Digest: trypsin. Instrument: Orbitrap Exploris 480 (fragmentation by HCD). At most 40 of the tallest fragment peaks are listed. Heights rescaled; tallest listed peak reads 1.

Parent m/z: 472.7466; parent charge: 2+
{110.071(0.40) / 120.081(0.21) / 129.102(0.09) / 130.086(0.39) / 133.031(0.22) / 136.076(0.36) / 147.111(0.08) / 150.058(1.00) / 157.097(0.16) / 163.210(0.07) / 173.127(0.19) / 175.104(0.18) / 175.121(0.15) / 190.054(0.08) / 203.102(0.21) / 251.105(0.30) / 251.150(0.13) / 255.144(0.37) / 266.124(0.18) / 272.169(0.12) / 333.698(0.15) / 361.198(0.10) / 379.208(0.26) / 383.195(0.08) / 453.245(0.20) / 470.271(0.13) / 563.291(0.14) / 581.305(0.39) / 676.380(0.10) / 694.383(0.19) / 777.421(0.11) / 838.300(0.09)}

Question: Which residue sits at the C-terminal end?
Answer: Residue: methionine (M).

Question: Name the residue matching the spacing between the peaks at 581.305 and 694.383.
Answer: The peaks are 113.078 apart, matching leucine or isoleucine (L/I) with residue mass 113.084.

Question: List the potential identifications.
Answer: TTIHQLTM, 0.99

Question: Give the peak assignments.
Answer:
150.058 → y1
110.071 → imm(H)
581.305 → b5
251.105 → y2
379.208 → int IHQ
203.102 → b2
453.245 → b4
694.383 → b6
266.124 → int HQ
563.291 → b5-H2O
251.150 → int IH
777.421 → b7-H2O
676.380 → b6-H2O

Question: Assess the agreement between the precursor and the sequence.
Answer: Using the theoretical m/z of 472.7471, one obtains an error of -1.1 ppm.

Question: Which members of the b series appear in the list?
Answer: b2, b4, b5 and b6.

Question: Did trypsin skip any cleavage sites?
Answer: No, none.